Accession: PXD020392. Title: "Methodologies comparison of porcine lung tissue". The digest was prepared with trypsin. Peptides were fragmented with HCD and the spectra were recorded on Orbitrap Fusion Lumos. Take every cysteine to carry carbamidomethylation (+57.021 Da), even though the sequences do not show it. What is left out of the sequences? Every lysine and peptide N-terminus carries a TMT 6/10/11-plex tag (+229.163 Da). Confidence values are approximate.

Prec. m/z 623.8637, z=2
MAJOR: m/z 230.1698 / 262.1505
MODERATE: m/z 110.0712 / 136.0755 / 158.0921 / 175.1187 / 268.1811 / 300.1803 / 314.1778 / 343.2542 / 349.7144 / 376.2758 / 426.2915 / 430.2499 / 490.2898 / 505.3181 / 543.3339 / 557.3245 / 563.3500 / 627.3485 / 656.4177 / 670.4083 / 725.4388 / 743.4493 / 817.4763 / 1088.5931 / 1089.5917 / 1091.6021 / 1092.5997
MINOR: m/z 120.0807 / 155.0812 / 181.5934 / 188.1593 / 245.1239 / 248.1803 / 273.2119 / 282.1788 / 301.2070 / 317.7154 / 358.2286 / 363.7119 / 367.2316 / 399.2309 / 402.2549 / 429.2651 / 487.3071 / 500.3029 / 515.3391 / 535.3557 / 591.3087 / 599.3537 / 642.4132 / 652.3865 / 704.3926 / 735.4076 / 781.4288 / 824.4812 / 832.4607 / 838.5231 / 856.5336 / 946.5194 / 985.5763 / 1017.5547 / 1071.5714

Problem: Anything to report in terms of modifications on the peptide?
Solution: None to report.

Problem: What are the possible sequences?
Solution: AEILSLESR
Match confidence: firm, 99%
Other possibilities: none close

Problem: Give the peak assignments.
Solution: 230.1698 [whole tag], 262.1505 [y2], 743.4493 [b5], 543.3339 [b3], 430.2499 [b2], 656.4177 [b4], 175.1187 [y1], 725.4388 [b5-H2O], 817.4763 [y7], 158.0921 [y1-NH3], 301.2070 [b1], 985.5763 [b7], 245.1239 [y2-NH3], 273.2119 [a1], 856.5336 [b6], 946.5194 [y8], 515.3391 [a3], 704.3926 [y6], 402.2549 [a2], 838.5231 [b6-H2O], 591.3087 [y5]
Likely interfering peptide: QAAGIPGITPTEEK/3 at m/z 624.03, with 376.2758 [y1], 429.2651 [b2], 500.3029 [b3], 505.3181 [y2], 557.3245 [b4], 670.4083 [b5], 735.4076 [y4], 824.4812 [b7], 832.4607 [y5]